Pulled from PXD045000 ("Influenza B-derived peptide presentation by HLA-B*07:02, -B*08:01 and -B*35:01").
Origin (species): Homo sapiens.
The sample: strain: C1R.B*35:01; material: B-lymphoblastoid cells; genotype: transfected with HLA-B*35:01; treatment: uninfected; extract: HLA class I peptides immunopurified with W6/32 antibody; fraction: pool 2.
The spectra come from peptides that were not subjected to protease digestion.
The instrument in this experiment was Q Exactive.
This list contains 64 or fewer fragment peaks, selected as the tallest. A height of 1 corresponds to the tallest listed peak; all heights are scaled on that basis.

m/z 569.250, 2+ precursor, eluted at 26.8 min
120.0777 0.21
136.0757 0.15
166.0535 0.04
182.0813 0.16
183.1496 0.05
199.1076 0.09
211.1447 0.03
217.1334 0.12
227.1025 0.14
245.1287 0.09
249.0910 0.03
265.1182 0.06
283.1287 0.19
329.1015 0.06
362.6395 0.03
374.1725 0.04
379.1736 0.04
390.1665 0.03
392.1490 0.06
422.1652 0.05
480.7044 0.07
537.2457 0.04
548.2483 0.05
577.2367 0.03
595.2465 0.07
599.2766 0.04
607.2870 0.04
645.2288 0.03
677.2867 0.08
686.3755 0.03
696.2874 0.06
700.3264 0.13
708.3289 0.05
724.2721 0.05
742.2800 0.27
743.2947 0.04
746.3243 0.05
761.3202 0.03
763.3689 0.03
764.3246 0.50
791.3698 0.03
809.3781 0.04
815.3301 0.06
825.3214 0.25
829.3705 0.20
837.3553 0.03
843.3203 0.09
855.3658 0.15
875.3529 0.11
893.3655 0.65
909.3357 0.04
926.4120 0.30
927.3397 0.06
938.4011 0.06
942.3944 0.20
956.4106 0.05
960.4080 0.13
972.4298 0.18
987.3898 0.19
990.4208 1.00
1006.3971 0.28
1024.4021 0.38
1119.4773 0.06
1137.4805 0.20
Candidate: IPGSHDTM[Oxidation]TY
Certainty: 99%
Next best: none
Monoisotopic mass: 1136.4808 Da; Share of listed intensity explained: 29%; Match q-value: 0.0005; Source protein: PI-PLC X domain-containing protein 1 (PLCXD1, Q9NUJ7); Position in protein: 41-50; Organism: Homo sapiens; Observed mass: 1136.485 Da; Residues whose order the peaks leave open: G3-S4, H5-D6
Fragment ions:
y1+ 182.0813
y2+ 283.1287
y6++ 392.1490
y8+ 927.3397
y9+ 1024.4021
b2+ 211.1447
b6+ 607.2870
b7+ 708.3289
b8+ 855.3658
b9+ 956.4106
y2-H2O+ 265.1182
y8-H2O+ 909.3357
y9-CH4SO+ 960.4080
y9-H2O+ 1006.3971
b8-CH4SO+ 791.3698
b8-H2O+ 837.3553
b9-H2O+ 938.4011
a2+ 183.1496
p-CH4SO++ 537.2457
p+ 1137.4805
PGSH internal 379.1736
PGSHDT internal 595.2465
immonium Y 136.0757
Another precursor seems to contribute: FPESERPEM[Oxidation] [z=2] - y1+ 166.0535, b2+ 245.1287, b3+ 374.1725, y4+ 548.2483, y5+ 677.2867, y6+ 764.3246, y7+ 893.3655, y8+ 990.4208